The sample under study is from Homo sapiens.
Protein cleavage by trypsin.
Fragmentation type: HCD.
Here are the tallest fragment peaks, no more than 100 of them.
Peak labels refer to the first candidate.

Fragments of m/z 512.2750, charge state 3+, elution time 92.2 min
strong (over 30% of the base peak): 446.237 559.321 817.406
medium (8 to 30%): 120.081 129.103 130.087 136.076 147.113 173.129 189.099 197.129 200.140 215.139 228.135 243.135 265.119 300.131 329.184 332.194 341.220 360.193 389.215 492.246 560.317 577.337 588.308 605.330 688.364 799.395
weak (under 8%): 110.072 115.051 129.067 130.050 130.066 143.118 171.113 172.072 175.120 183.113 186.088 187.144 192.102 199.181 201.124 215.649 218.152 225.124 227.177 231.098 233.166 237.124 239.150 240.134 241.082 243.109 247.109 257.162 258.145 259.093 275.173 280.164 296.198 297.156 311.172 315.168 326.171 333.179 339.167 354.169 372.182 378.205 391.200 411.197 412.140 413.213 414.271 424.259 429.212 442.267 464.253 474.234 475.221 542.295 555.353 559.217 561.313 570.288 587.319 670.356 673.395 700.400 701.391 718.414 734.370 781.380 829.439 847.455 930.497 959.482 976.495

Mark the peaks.
115.05 int. GG | 129.10 y1-H2O | 130.09 y1-NH3 | 136.08 imm Y | 143.12 int. IG-CO | 147.11 y1 | 171.11 int. IG | 172.07 int. GGG | 186.09 int. GQ | 187.14 int. TL-CO | 197.13 int. TL-H2O | 199.18 int. IL-CO | 200.14 int. LN-CO | 215.14 int. TL | 225.12 int. LE-H2O | 227.18 int. IL | 228.14 int. LN | 231.10 int. EE-CO | 237.12 a2 | 241.08 int. EE-H2O | 243.11 int. GGQ | 243.14 int. LE | 247.11 b2-H2O | 257.16 y2-H2O | 258.15 y2-NH3 | 259.09 int. EE | 265.12 b2 | 275.17 y2 | 280.16 y6++ | 300.13 int. GGGQ | 311.17 int. TLN-H2O | 315.17 y3-NH3 | 329.18 int. TLN | 332.19 y3 | 341.22 int. LNI | 360.19 b3-H2O | 378.21 b3 | 389.22 y4 | 429.21 y5-NH3 | 442.27 int. TLNI | 446.24 y5 | 464.25 a4 | 474.23 b4-H2O | 475.22 b4-NH3 | 492.25 b4 | 542.30 y6-NH3 | 559.32 y6 | 577.34 a5 | 587.32 b5-H2O | 588.31 b5-NH3 | 605.33 b5 | 670.36 y7-H2O | 688.36 y7 | 700.40 b6-H2O | 701.39 b6-NH3 | 718.41 b6 | 799.40 y8-H2O | 817.41 y8 | 829.44 b7-H2O | 847.46 b7 | 930.50 y9 | 959.48 b8-NH3 | 976.50 b8

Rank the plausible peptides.
YTLNILEEIGGGQK, confident